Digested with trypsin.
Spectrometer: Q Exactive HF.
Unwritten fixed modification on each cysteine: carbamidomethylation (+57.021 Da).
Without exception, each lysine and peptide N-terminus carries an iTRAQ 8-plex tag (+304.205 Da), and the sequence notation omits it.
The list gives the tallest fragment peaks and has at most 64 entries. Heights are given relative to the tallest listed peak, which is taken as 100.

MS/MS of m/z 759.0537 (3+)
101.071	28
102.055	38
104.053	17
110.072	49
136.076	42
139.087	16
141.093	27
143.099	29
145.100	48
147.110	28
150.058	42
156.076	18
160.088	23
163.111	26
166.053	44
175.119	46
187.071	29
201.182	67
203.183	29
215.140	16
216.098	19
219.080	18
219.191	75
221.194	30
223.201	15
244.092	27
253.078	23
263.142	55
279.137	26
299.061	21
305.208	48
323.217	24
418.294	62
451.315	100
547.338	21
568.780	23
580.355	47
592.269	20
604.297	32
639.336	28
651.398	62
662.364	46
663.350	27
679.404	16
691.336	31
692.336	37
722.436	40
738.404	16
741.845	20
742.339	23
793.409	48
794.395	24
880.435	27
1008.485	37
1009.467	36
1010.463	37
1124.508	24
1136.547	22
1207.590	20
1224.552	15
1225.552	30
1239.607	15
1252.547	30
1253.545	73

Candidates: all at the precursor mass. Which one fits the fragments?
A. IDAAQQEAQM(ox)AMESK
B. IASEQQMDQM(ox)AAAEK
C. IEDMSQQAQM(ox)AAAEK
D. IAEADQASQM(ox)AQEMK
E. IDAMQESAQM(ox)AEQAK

C.

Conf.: near certain
Assigned peaks:
451.315 y1
580.355 y2
651.398 y3
722.436 y4
418.294 b1
547.338 b2
662.364 b3
793.409 b4
880.435 b5
1008.485 b6
1136.547 b7
1207.590 b8
101.071 Q immonium
102.055 E immonium
104.053 M immonium